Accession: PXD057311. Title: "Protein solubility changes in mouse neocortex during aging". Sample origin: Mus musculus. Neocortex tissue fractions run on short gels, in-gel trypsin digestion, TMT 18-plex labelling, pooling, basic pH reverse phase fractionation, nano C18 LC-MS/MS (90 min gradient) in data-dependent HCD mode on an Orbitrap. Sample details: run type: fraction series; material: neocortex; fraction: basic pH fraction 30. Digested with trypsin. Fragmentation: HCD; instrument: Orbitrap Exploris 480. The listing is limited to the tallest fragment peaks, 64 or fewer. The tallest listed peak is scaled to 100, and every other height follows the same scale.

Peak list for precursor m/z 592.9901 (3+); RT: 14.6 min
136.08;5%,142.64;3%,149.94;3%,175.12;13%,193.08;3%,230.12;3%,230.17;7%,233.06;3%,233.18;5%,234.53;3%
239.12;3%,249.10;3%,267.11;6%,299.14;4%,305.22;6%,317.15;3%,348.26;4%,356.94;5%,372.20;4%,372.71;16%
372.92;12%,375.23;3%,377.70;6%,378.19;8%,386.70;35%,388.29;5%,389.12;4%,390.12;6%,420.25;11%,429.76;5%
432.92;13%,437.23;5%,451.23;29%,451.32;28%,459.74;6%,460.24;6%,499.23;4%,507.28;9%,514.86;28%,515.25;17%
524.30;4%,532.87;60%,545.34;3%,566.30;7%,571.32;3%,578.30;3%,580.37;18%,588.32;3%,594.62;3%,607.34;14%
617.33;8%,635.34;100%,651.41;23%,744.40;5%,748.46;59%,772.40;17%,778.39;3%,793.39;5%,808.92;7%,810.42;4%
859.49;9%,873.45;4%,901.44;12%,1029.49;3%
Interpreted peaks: 451.32 y1, 580.37 y2, 651.41 y3, 748.46 y4, 420.25 b1, 507.28 b2, 635.34 b3, 772.40 b4, 386.70 b4(2+), 901.44 b5, 451.23 b5(2+), 1029.49 b6, 515.25 b6(2+), 859.49 y5-NH3, 429.76 y5-H2O(2+), 617.33 b3-H2O, 377.70 b4-H2O(2+), 378.19 b4-NH3(2+), 607.34 a3, 744.40 a4, 873.45 a5, 239.12 int HE-CO, 249.10 int HE-H2O, 267.11 int HE, 305.22 tag ion
Leading candidate: [+304.2071]-DSQHEQPAEK[+304.2071]
Reliability: confident
PTMs: a TMTpro tag on the N-terminus and a TMTpro tag on K10
Formula: C63[13C]14H123N17[15N]4O26
Error: +10.4 ppm
Matched intensity: 61%
Backbone bonds with an ion: 9 of 9
Protein match: Probable RNA-binding protein 19 (Rbm19, Q8R3C6)
Location: 667-676
Species: Mus musculus